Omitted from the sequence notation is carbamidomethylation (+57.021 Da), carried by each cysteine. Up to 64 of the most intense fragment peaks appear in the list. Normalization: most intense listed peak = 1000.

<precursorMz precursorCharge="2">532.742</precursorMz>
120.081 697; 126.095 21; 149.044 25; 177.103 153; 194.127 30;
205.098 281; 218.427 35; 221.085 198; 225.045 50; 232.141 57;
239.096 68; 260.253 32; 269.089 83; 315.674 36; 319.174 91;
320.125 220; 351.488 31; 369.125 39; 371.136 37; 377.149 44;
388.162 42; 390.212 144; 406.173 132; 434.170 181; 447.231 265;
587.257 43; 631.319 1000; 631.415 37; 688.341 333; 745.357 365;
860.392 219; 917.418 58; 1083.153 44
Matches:
1. FGDGGPSGASGR (confidence 0.99)
Backbone bonds with an ion: 9 of 11; From protein: Carboxypeptidase D (CPD, O75976); Location: 197-208; Taxon: Homo sapiens; Observed mass: 1063.469 Da; Residues whose order the peaks leave open: P6-S7, G11-R12
Labelled peaks: 232.141 is y2, 319.174 is y3, 390.212 is y4, 447.231 is y5, 631.319 is y7, 688.341 is y8, 745.357 is y9, 860.392 is y10, 917.418 is y11, 205.098 is b2, 320.125 is b3, 377.149 is b4, 434.170 is b5, 177.103 is a2, 406.173 is a5, 120.081 is immonium F

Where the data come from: The sample derives from Homo sapiens. How were the ions fragmented? By HCD.